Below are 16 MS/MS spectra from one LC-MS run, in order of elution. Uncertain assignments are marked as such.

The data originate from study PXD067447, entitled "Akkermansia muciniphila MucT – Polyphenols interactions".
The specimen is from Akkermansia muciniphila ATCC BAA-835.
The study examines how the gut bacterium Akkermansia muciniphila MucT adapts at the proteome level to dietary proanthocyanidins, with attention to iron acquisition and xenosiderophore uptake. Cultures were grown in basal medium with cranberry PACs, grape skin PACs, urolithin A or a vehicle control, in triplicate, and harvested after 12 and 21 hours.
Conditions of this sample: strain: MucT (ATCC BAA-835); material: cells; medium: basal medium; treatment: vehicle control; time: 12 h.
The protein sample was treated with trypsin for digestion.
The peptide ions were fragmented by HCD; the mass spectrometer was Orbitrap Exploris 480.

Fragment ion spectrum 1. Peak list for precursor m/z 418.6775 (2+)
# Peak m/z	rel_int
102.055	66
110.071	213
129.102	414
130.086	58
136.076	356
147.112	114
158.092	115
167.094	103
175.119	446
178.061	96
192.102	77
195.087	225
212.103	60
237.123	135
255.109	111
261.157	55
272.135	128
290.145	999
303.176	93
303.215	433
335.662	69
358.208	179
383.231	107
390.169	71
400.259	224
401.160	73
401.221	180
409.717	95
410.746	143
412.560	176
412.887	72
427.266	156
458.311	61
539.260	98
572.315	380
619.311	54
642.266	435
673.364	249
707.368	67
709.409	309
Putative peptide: GHCSYNR
Estimated probability: 99%
Matched intensity: 29%
Neutral mass: 835.340 Da
Annotation: imm. H at 110.071; imm. Y at 136.076; y1-NH3 at 158.092; a2 at 167.094; y1 at 175.119; b2 at 195.087; y2-NH3 at 272.135; y6^2 at 390.169; y4 at 539.260; y5 at 642.266

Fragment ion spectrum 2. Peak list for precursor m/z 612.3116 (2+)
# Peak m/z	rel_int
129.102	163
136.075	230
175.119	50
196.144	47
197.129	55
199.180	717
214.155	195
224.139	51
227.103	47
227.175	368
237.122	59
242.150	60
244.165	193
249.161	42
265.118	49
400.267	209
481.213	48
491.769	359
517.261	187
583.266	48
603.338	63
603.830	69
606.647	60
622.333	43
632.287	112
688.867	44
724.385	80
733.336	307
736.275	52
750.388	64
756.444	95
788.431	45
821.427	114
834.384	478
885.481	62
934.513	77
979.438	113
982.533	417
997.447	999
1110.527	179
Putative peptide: ILYTTDGSEPK
Estimated probability: 99%
Matched intensity: 63%
Neutral mass: 1222.609 Da
Annotation: y1-H2O at 129.102; imm. Y at 136.075; a2 at 199.180; EP internal at 227.103; b2 at 227.175; YT-CO internal at 237.122; y2 at 244.165; YT internal at 265.118; y5 at 517.261; y6 at 632.287; y7 at 733.336; y8 at 834.384; y9-H2O at 979.438; y9 at 997.447; y10 at 1110.527
Probably co-isolated: EMKAANEKLAQQYGVR [z=3] - y1 at 175.119; y5 at 622.333; y6 at 750.388; y7 at 821.427; y8 at 934.513

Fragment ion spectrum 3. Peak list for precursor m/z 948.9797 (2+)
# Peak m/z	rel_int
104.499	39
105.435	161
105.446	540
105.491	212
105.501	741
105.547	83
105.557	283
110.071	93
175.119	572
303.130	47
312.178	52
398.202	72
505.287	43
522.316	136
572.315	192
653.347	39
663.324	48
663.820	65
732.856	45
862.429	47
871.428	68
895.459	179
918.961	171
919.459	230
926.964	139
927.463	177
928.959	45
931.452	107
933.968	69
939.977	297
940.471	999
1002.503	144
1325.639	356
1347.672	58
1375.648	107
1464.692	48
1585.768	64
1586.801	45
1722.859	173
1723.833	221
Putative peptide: SGGTIRPGFEGGQMPLHR
Estimated probability: 90%
Matched intensity: 52%
Neutral mass: 1895.945 Da
Annotation: imm. H at 110.071; y1 at 175.119; b4 at 303.130; y2 at 312.178; b5-H2O at 398.202; y4-NH3 at 505.287; y4 at 522.316; b6 at 572.315; y5 at 653.347; y12^2 at 663.324; y12^2 13C at 663.820; y13-NH3^2 at 732.856; y8 at 895.459; parent-H2O^2 at 939.977; parent-NH3^2 at 940.471; b10 at 1002.503; y12 at 1325.639; b14 at 1375.648; b16 at 1585.768; b17 at 1722.859

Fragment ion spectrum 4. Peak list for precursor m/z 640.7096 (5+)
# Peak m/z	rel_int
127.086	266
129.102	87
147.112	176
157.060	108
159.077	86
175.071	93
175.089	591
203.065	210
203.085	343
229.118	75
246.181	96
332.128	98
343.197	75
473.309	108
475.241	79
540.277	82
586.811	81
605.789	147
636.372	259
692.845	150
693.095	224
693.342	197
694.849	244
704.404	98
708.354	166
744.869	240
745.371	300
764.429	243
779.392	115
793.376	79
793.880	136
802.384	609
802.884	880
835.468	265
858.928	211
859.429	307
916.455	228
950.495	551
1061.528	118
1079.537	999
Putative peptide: DASGTPLDDVHPVAGGTVVHASANPTHSNYGR
Estimated probability: 60%
Competing matches: anything else (prob. 40%)
Neutral mass: 3198.512 Da
Annotation: a2 at 159.077
Probably co-isolated: AMEDAQYNLVK [z=2] - y1 at 147.112; b2 at 203.085; y2 at 246.181; b3 at 332.128; y4 at 473.309; y5 at 636.372; y6 at 764.429; y7 at 835.468; y8 at 950.495; y9 at 1079.537

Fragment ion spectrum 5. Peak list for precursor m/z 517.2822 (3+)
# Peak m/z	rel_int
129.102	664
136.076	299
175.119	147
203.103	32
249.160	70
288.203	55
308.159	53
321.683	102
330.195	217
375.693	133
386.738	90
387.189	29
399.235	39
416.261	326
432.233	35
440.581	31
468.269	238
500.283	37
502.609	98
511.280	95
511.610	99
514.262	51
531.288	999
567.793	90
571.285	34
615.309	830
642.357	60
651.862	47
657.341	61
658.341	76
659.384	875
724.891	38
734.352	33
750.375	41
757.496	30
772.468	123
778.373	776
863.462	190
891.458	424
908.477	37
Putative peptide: TERLDYLKDQLR
Estimated probability: 99%
Matched intensity: 83%
Neutral mass: 1548.825 Da
Annotation: imm. Y at 136.076; y1 at 175.119; a2 at 203.103; y2 at 288.203; b5^2 at 308.159; y5-NH3^2 at 321.683; y5^2 at 330.195; y6^2 at 386.738; y3-NH3 at 399.235; y3 at 416.261; y7^2 at 468.269; b4 at 500.283; parent-H2O^3 at 511.280; parent-NH3^3 at 511.610; y4-NH3 at 514.262; y4 at 531.288; b9^2 at 567.793; b5 at 615.309; y5-NH3 at 642.357; y10-NH3^2 at 651.862; y5 at 659.384; y11^2 at 724.891; a6 at 750.375; y6 at 772.468; b6 at 778.373; a7 at 863.462; b7 at 891.458

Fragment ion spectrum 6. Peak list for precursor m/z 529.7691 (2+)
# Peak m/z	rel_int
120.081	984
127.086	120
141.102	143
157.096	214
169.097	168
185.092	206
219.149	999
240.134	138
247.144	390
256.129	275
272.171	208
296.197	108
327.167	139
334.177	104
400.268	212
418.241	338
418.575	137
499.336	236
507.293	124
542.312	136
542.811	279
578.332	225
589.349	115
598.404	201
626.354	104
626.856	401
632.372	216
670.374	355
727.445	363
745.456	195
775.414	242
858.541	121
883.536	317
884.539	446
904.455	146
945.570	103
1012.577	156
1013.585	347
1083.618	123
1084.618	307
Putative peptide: GPEGEVMALR
Estimated probability: 90%
Matched intensity: 9%
Neutral mass: 1057.524 Da
Annotation: a2 at 127.086; a3 at 256.129; y5 at 589.349; y7 at 775.414; y8 at 904.455
Probably co-isolated: FVSPAAEGVEVVKPR [z=3] - b2 at 247.144; y2 at 272.171; b3 at 334.177; y3 at 400.268; y4 at 499.336; y5 at 598.404; y6 at 727.445; y8 at 883.536; y9 at 1012.577; y10 at 1083.618

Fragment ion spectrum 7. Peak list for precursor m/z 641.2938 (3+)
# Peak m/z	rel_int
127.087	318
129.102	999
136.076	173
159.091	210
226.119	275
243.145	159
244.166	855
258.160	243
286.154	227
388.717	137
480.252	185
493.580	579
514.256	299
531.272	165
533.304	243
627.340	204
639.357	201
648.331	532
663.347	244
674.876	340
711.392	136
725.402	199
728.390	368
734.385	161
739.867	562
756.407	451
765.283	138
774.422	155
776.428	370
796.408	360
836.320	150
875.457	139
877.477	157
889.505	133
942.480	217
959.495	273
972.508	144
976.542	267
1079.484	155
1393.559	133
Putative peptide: VWENWQASGMDMKDPK
Estimated probability: 60%
Competing matches: anything else (prob. 40%)
Neutral mass: 1920.860 Da
Annotation: y1-H2O at 129.102; imm. W at 159.091; y2 at 244.166; a2 at 258.160; b2 at 286.154; y10 at 1079.484
Probably co-isolated: NKFHALVNKYASTLSIKDSLSAR [z=4] - b2 at 243.145; y5 at 533.304; y6 at 648.331; b6 at 711.392; y7 at 776.428; y8 at 889.505; y9 at 976.542

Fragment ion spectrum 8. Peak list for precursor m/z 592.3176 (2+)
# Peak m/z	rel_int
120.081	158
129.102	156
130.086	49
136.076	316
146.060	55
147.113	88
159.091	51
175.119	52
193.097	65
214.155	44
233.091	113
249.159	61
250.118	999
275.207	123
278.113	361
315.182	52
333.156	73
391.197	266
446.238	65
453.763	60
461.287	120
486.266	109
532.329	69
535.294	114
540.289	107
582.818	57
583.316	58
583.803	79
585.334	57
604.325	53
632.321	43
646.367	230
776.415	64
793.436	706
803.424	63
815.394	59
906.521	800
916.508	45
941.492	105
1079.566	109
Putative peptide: NYLFNAWKK
Estimated probability: 99%
Matched intensity: 81%
Neutral mass: 1182.621 Da
Annotation: imm. F at 120.081; y1-H2O at 129.102; y1-NH3 at 130.086; imm. Y at 136.076; y1 at 147.113; imm. W at 159.091; a2 at 250.118; y2 at 275.207; b2 at 278.113; WK internal at 315.182; FNA internal at 333.156; b3 at 391.197; LFNA internal at 446.238; y7^2 at 453.763; y3 at 461.287; y4 at 532.329; y8^2 at 535.294; parent-H2O^2 at 583.316; parent-NH3^2 at 583.803; y5 at 646.367; y6-NH3 at 776.415; y6 at 793.436; y7 at 906.521

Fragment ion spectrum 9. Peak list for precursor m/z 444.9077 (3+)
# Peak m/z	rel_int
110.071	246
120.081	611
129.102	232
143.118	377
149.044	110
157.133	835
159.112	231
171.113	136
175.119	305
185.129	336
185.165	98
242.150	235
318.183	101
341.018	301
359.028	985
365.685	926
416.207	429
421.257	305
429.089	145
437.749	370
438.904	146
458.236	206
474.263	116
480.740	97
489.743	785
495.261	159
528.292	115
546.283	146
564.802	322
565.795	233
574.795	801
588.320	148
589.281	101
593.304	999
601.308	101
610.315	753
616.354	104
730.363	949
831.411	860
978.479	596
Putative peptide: LAGIFTHGDFVR
Estimated probability: 99%
Matched intensity: 75%
Neutral mass: 1331.701 Da
Annotation: imm. H at 110.071; imm. F at 120.081; GI-CO internal at 143.118; a2 at 157.133; GI internal at 171.113; y1 at 175.119; b2 at 185.129; b3 at 242.150; GIF internal at 318.183; y6^2 at 365.685; y7^2 at 416.207; y3 at 421.257; parent-H2O^3 at 438.904; y8-H2O^2 at 480.740; y8^2 at 489.743; y9^2 at 546.283; y10-H2O^2 at 565.795; y10^2 at 574.795; y5 at 593.304; y11-H2O^2 at 601.308; y11^2 at 610.315; y6 at 730.363; y7 at 831.411; y8 at 978.479

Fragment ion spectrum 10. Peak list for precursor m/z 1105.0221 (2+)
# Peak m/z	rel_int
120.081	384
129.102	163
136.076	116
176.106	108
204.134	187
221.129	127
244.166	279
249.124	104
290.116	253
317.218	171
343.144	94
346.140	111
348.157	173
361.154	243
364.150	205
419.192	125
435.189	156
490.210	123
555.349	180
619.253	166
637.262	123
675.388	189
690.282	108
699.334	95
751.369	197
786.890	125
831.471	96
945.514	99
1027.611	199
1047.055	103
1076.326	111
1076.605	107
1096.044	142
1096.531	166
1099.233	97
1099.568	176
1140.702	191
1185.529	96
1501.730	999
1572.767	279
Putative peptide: SMAAFEAPSNEENGVMQVLGK
Estimated probability: 90%
Matched intensity: 58%
Neutral mass: 2208.030 Da
Annotation: imm. F at 120.081; y1-H2O at 129.102; y2 at 204.134; b3 at 290.116; y3 at 317.218; b4-H2O at 343.144; AFE internal at 348.157; b4 at 361.154; AAFE internal at 419.192; b5-H2O at 490.210; b6-H2O at 619.253; b6 at 637.262; y6 at 675.388; y14^2 at 751.369; y15^2 at 786.890; y8 at 831.471; y9 at 945.514; y14 at 1501.730; y15 at 1572.767

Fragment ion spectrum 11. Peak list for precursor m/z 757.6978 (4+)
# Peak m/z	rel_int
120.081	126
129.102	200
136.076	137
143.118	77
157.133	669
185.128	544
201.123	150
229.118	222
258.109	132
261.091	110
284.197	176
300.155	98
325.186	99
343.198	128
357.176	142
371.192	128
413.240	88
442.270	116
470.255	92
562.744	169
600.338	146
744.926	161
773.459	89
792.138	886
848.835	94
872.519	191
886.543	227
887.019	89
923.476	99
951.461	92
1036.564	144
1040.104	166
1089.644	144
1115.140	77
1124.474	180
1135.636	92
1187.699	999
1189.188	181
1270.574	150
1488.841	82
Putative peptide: AIVEAGIPVVGHIGLLPQKVLEEGGYKIK
Estimated probability: 90%
Matched intensity: 73%
Neutral mass: 3026.762 Da
Annotation: y1-H2O at 129.102; imm. Y at 136.076; a2 at 157.133; b2 at 185.128; VE-CO internal at 201.123; VE internal at 229.118; EAG internal at 258.109; b3 at 284.197; VEA internal at 300.155; VEAG internal at 357.176; EAGI internal at 371.192; b4 at 413.240; y13^2 at 744.926; y22^3 at 792.138; y24^3 at 848.835; y25^3 at 872.519; y8 at 923.476; y9 at 1036.564; y19^2 at 1040.104; y20^2 at 1089.644; y10 at 1135.636; y22^2 at 1187.699; y13 at 1488.841

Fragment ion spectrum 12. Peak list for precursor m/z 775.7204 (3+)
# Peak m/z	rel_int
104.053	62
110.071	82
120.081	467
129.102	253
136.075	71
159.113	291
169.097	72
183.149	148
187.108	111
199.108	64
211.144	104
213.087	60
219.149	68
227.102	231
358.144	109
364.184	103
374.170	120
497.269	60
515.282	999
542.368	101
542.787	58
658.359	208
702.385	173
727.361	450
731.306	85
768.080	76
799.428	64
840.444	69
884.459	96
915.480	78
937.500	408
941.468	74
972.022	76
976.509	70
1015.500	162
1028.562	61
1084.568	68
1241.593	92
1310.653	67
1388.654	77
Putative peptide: MKDLGLPEMPEFPLPDPPSSK
Estimated probability: 90%
Matched intensity: 76%
Neutral mass: 2324.139 Da
Annotation: imm. M at 104.053; imm. F at 120.081; y1-H2O at 129.102; LP-CO internal at 183.149; PE-CO internal at 199.108; LP internal at 211.144; PD internal at 213.087; PE internal at 227.102; b3-NH3 at 358.144; y7^2 at 364.184; PEF internal at 374.170; y5-H2O at 497.269; y5 at 515.282; y10^2 at 542.787; b6 at 658.359; y7 at 727.361; PEMPEF internal at 731.306; y8 at 840.444; b8 at 884.459; y9 at 937.500; b9 at 1015.500; y10 at 1084.568; b11 at 1241.593; y12 at 1310.653; b12 at 1388.654

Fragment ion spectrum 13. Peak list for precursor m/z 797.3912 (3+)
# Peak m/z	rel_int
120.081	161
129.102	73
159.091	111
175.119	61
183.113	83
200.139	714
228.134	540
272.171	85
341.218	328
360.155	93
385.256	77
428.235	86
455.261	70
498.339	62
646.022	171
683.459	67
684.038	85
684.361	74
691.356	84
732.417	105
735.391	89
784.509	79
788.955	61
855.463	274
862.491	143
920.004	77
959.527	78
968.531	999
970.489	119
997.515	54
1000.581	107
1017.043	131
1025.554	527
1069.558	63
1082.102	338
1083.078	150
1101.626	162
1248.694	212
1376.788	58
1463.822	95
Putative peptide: VGFETQDASISWVDPWFLHR
Estimated probability: 60%
Competing matches: anything else (prob. 40%)
Neutral mass: 2389.152 Da
Annotation: imm. F at 120.081; a2 at 129.102; imm. W at 159.091; y1 at 175.119; y6^2 at 428.235; y6 at 855.463; y7 at 970.489; y8 at 1069.558

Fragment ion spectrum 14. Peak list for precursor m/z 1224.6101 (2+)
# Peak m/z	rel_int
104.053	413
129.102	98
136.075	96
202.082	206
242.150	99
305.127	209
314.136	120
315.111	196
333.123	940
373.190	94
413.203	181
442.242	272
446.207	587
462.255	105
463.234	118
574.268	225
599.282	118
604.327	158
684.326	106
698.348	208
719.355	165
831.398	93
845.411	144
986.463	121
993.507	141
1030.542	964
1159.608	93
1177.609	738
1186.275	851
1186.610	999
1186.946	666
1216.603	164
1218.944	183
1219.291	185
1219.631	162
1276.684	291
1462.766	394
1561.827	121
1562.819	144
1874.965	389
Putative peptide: NSMLQPSEVWVFPTLDAADISK
Estimated probability: 99%
Matched intensity: 65%
Neutral mass: 2447.206 Da
Annotation: imm. M at 104.053; y1-H2O at 129.102; b2 at 202.082; LQ internal at 242.150; a3 at 305.127; PSE internal at 314.136; b3-H2O at 315.111; b3 at 333.123; MLQ internal at 373.190; PSEV internal at 413.203; b4 at 446.207; y4 at 462.255; b5 at 574.268; PSEVW internal at 599.282; y6 at 604.327; PSEVWV internal at 698.348; y7 at 719.355; b9 at 986.463; y18-NH3^2 at 993.507; y10 at 1030.542; y11-H2O at 1159.608; y11 at 1177.609; y12 at 1276.684; y13 at 1462.766; y14 at 1561.827; y14 13C at 1562.819; y17 at 1874.965

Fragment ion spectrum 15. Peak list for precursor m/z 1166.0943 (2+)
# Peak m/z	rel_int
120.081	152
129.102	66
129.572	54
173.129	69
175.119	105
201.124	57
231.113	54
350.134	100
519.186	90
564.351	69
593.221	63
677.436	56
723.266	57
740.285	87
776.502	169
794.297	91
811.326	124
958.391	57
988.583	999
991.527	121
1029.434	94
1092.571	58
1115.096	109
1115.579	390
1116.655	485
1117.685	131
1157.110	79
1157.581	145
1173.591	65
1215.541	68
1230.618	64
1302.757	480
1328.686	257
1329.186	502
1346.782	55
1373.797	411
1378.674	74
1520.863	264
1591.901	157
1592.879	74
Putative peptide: FSDFNEAFAWKPDVIYLLR
Estimated probability: 99%
Matched intensity: 58%
Neutral mass: 2330.174 Da
Annotation: imm. F at 120.081; y1 at 175.119; b3 at 350.134; y4 at 564.351; y5 at 677.436; b6-NH3 at 723.266; b6 at 740.285; y6 at 776.502; b7-NH3 at 794.297; b7 at 811.326; b8 at 958.391; y8 at 988.583; y16^2 at 991.527; b9 at 1029.434; y18^2 at 1092.571; parent-NH3^2 at 1157.581; y10 at 1302.757; y11 at 1373.797; y12 at 1520.863; y13 at 1591.901

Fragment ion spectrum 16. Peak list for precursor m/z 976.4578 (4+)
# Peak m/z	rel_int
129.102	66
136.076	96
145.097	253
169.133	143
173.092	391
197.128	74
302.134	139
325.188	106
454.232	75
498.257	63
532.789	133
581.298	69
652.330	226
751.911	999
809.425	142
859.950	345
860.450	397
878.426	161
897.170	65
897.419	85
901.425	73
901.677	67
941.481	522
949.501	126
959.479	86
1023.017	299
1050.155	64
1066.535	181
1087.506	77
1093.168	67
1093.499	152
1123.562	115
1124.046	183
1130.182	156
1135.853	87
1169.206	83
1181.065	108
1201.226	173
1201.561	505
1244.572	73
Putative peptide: TAEPVQEASKEENEDNSYYTDPLIDAAMEIFRAR
Estimated probability: 90%
Matched intensity: 79%
Neutral mass: 3901.802 Da
Annotation: imm. Y at 136.076; a2 at 145.097; PV-CO internal at 169.133; b2 at 173.092; PV internal at 197.128; b3 at 302.134; PVQ internal at 325.188; EPVQ internal at 454.232; b5 at 498.257; y9^2 at 532.789; y10-H2O^2 at 581.298; y13^2 at 751.911; y14^2 at 809.425; y15^2 at 859.950; y15^2 13C at 860.450; y16^2 at 941.481; y17^2 at 1023.017; y27^3 at 1050.155; y18^2 at 1066.535; y28^3 at 1093.168; y28^3 13C at 1093.499; y19^2 at 1123.562; y29^3 at 1135.853; y20^2 at 1181.065; y31^3 at 1201.226; y31^3 13C at 1201.561